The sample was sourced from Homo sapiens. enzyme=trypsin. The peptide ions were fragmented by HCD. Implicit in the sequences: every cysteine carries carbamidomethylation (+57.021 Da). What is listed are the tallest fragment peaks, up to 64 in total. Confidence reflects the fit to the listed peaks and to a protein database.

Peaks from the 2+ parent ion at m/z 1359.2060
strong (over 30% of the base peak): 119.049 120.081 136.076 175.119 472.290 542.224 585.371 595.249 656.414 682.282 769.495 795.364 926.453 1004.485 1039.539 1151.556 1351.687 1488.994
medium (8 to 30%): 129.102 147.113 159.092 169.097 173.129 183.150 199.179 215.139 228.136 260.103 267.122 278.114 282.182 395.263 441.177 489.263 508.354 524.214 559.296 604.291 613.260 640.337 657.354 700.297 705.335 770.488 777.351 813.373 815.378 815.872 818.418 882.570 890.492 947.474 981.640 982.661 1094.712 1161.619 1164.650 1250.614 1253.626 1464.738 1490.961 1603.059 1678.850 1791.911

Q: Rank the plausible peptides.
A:
1) (carb)-SFYTASLLIDVITVFGELTDENVK | 99%

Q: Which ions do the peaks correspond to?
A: 147.113 y1 | 489.263 y4 | 604.291 y5 | 705.335 y6 | 818.418 y7 | 947.474 y8 | 1004.485 y9 | 1151.556 y10 | 1250.614 y11 | 1351.687 y12 | 1464.738 y13 | 1678.850 y15 | 1791.911 y16 | 278.114 b2 | 441.177 b3 | 542.224 b4 | 613.260 b5 | 700.297 b6 | 813.373 b7 | 926.453 b8 | 1039.539 b9 | 1253.626 b11 | 129.102 y1-H2O | 260.103 b2-H2O | 524.214 b4-H2O | 595.249 b5-H2O | 682.282 b6-H2O | 795.364 b7-H2O | 215.139 internal IT | 120.081 F immonium | 136.076 Y immonium

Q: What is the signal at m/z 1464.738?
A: The ion y13 accounts for m/z 1464.738: the last 13 residues (ITVFGELTDENVK), charge 1+.